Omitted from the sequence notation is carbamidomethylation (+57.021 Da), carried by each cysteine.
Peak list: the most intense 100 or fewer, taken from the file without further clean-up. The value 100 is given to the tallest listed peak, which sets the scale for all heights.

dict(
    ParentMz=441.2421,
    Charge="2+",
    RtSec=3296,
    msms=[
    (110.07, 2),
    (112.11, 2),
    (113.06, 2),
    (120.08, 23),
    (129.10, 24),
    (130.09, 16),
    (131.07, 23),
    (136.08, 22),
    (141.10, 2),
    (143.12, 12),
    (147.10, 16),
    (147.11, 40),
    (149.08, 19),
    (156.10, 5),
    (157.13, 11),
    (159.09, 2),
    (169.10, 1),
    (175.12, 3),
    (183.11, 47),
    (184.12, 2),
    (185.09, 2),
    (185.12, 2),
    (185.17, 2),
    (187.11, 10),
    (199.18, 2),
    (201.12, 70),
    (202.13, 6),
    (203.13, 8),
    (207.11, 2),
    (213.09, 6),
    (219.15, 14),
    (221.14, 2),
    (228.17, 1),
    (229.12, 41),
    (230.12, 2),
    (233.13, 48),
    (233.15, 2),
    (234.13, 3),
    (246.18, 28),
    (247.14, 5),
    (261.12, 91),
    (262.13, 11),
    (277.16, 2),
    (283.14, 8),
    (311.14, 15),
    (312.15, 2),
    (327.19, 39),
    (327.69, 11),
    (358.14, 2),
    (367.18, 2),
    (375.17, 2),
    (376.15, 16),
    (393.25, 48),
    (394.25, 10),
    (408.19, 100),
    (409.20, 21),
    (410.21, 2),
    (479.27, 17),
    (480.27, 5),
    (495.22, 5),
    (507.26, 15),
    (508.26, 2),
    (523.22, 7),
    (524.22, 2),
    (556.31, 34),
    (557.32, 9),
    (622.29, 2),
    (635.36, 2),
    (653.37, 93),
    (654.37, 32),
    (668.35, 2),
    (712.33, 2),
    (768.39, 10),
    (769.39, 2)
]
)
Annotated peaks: y1 (147.11) | y2 (246.18) | y3 (393.25) | y4 (556.31) | y5 (653.37) | y5++ (327.19) | y6 (768.39) | b2 (229.12) | y1-H2O (129.10) | y1-NH3 (130.09) | y2-H2O (228.17) | a2 (201.12) | int(DP-CO) (185.09) | int(DP) (213.09) | int(FV-CO) (219.15) | int(PY-CO) (233.13) | int(FV) (247.14) | int(PY) (261.12) | int(YF-CO) (283.14) | int(YF) (311.14) | int(DPY) (376.15) | int(PYF) (408.19) | int(YFV) (410.21) | int(PYFV) (507.26) | int(DPYF) (523.22) | F immonium (120.08) | Y immonium (136.08) | a2 M+1 (202.13) | b2 M+1 (230.12) | int(PY-CO) M+1 (234.13) | int(PY) M+1 (262.13) | y5++ M+1 (327.69) | y3 M+1 (394.25) | int(PYF) M+1 (409.20) | int(PYFV) M+1 (508.26) | int(DPYF) M+1 (524.22) | y4 M+1 (557.32) | y5 M+1 (654.37) | y6 M+1 (769.39)
Proposed sequence: IDPYFVK
Conf.: confident
Modified residues: none
Chemical formula: C44H64N8O11
Backbone bonds with an ion: 6 of 6
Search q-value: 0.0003
From protein: UDP-arabinopyranose mutase (LOC101251942, A0A3Q7FB27)
Protein positions: 318-324
Protein's organism: Solanum lycopersicum
Measured neutral mass: 880.470 Da
Order not fixed by the main ion series: none

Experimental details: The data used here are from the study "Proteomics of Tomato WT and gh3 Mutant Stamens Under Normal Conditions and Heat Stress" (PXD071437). Organism: Solanum lycopersicum. Recorded for this sample: strain: Micro-Tom; material: stamens from 10 mm floral buds. The digesting enzyme was trypsin. For these measurements the instrument was Q Exactive.